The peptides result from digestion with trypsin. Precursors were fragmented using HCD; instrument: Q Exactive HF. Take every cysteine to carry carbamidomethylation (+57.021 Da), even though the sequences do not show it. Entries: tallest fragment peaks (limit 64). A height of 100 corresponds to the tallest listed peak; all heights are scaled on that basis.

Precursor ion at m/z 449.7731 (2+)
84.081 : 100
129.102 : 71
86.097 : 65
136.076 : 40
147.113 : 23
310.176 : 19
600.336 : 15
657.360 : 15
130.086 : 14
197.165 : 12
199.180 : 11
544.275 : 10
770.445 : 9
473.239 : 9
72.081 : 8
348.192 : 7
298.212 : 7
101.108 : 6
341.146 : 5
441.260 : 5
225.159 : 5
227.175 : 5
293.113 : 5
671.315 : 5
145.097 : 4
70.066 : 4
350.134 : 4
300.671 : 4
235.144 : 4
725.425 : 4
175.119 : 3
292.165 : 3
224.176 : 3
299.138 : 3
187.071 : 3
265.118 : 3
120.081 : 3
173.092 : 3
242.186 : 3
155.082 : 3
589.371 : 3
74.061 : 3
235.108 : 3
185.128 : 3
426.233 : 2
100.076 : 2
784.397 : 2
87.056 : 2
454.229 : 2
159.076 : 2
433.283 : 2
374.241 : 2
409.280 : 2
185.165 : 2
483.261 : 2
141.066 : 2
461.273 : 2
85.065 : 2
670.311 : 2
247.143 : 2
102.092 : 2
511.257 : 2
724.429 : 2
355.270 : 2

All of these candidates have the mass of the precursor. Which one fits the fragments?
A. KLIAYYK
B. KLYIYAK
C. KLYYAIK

The answer is A. Matching b and y ions: 9 for A, 4 for B and 4 for C.

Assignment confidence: very strong, 99%
Ion assignments: 147.113 = y1 +K | 310.176 = y2 +Y | 473.239 = y3 +Y | 544.275 = y4 +A | 657.360 = y5 +I | 770.445 = y6 +L | 242.186 = b2 +KL | 355.270 = b3 +I | 589.371 = b5 +AY | 129.102 = y1-H2O | 130.086 = y1-NH3 | 292.165 = y2-H2O | 224.176 = b2-H2O | 225.159 = b2-NH3 | 409.280 = b4-NH3 | 101.108 = a1 | 441.260 = parent-NH3²⁺ | 185.128 = int(IA) | 199.180 = int(LI-CO) | 227.175 = int(LI) | 235.108 = int(AY) | 298.212 = int(LIA) | 348.192 = int(IAY) | 461.273 = int(LIAY) | 511.257 = int(IAYY) | 84.081 = K-NH3 immonium | 86.097 = L/I immonium | 136.076 = Y immonium